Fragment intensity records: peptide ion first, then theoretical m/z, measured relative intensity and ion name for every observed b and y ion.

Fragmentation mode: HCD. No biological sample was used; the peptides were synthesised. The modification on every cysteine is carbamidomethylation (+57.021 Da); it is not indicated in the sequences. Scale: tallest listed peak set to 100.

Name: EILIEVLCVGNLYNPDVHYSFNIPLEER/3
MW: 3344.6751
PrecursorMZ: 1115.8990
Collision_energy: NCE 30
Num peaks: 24
175.119 18 y1
243.134 76 b2
304.162 18 y2
356.218 77 b3
469.302 22 b4
598.345 28 b5
643.341 100 y5
697.413 35 b6
702.849 6 y11^2+
752.383 5 y12^2+
756.425 18 y6
858.423 30 y14^2+
870.468 17 y7
915.444 13 y15^2+
996.976 17 y16^2+
1017.536 13 y8
1104.568 38 y9
1139.050 27 y19^2+
1267.632 35 y10
1268.600 29 y21^2+
1325.142 18 y22^2+
1404.691 31 y11
1503.759 14 y12
1715.839 13 y14

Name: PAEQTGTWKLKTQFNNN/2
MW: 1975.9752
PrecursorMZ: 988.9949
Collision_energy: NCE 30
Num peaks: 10
133.061 15 y1
169.097 100 b2
247.104 26 y2
298.140 97 b3
361.147 13 y3
426.198 56 b4
527.246 11 b5
584.267 12 b6
685.315 12 b7
865.416 15 y7

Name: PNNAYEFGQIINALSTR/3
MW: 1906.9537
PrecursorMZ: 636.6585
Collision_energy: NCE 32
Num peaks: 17
175.119 22 y1
212.103 3 b2
276.167 7 y2
326.146 7 b3
363.199 28 y3
397.183 15 b4
476.283 26 y4
547.320 26 y5
560.246 14 b5
661.363 100 y6
689.289 32 b6
774.447 81 y7
887.531 27 y8
893.379 6 b8
1015.589 3 y9
1021.437 26 b9
1134.521 10 b10

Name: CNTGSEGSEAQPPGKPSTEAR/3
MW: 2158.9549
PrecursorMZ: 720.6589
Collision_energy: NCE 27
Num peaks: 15
246.156 18 y2
275.081 44 b2
376.129 28 b3
520.182 8 b5
520.280 100 y10^2+
619.828 15 y12^2+
660.331 20 y6
727.865 10 y14^2+
756.376 60 y15^2+
820.897 41 y16^2+
864.413 29 y17^2+
892.924 59 y18^2+
942.500 17 y9
943.448 90 y19^2+
1039.553 55 y10

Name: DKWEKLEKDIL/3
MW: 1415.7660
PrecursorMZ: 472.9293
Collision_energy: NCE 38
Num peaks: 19
132.102 100 y1
244.129 49 b2
245.186 14 y2
400.719 2 b6^2+
429.768 4 y7^2+
430.208 28 b3
465.240 12 b7^2+
488.308 12 y4
529.287 12 b8^2+
559.251 15 b4
586.801 13 b9^2+
617.350 10 y5
687.346 10 b5
730.435 8 y6
800.430 4 b6
858.529 5 y7
929.473 15 b7
987.572 3 y8
1172.595 2 b9

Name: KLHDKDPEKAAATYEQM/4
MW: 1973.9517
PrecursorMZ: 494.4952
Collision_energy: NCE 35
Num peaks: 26
127.087 2 b3^3+
150.058 100 y1
242.186 8 b2
278.117 8 y2
311.687 2 b5^2+
369.201 23 b6^2+
379.245 13 b3
435.570 1 b12^3+
469.253 11 b13^3+
482.248 5 b8^2+
494.272 55 b4
523.607 3 b14^3+
546.296 5 b9^2+
566.621 3 b15^3+
581.814 8 b10^2+
609.307 7 b16^3+
617.333 12 b11^2+
619.790 2 y11^2+
622.367 6 b5
652.852 14 b12^2+
703.375 49 b13^2+
737.394 14 b6
784.907 18 b14^2+
849.428 5 b15^2+
963.489 3 b8
1091.584 2 b9